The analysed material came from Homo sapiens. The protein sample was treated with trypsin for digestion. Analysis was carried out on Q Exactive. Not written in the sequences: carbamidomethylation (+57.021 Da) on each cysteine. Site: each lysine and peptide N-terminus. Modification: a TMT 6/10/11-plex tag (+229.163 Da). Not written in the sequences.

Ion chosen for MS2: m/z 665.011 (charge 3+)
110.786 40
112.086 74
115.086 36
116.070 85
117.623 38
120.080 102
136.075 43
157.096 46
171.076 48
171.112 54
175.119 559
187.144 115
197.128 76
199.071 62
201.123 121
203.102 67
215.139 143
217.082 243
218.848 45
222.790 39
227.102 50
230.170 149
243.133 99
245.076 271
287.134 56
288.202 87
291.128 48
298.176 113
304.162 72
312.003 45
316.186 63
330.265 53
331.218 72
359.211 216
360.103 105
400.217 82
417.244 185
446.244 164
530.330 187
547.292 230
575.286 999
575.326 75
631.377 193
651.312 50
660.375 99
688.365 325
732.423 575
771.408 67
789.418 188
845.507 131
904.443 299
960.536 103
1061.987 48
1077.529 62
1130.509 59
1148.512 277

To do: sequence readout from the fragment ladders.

The precursor ion (m/z 665.011, charge 3+) has a neutral mass of 1992.011 Da.

From a start of water plus a proton (19.018), the y ions read from the C-terminal end:
y1 175.119: +156.101 = R
y2 304.162: +129.043 = E
y3 417.244: +113.082 = L/I
y4 530.330: +113.086 = L/I
y5 631.377: +101.047 = T
y6 732.423: +101.046 = T
y7 845.507: +113.084 = L/I
y8 960.536: +115.029 = D
Subtract the last y ion from the whole peptide (MH+): 1032.48 = unidentified residues

b fragments, read from the N-terminus, starting with one proton (1.007):
b1 359.211: +358.204 = E with the terminal +229.16
b2 446.244: +87.033 = S
b3 575.286: +129.042 = E
b4 688.365: +113.079 = L/I
b5 789.418: +101.053 = T
b6 904.443: +115.025 = D
b8 1148.512: +244.069 = a gap, perhaps D + E, or M(+15.99) + P

Between the cleavages of b 904.443 and y 960.536, by the precursor mass: 129.05 = E

The match is ESELTDEDITTILER (calculated mass 1992.010 Da). The steps do not tell L from I, so the letters chosen there are not shown by the ladders.

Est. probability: 0.99
Fragment annotation: 175.119 (y1), 304.162 (y2), 417.244 (y3), 530.330 (y4), 631.377 (y5), 732.423 (y6), 845.507 (y7), 960.536 (y8), 359.211 (b1), 446.244 (b2), 575.286 (b3), 688.365 (b4), 789.418 (b5), 904.443 (b6), 1148.512 (b8), 287.134 (y2-17), 400.217 (y3-17), 771.408 (b5-18), 1130.509 (b8-18), 331.218 (a1), 547.292 (a3), 660.375 (a4), 187.144 (int LT-28), 197.128 (int LT-18), 199.071 (int SE-18), 203.102 (int TT), 215.139 (int LT), 217.082 (int SE), 243.133 (int EL), 245.076 (int DE), 298.176 (int ITT-18), 316.186 (int ITT), 360.103 (int DED), 112.086 (R-17 immonium), 230.170 (cleaved tag)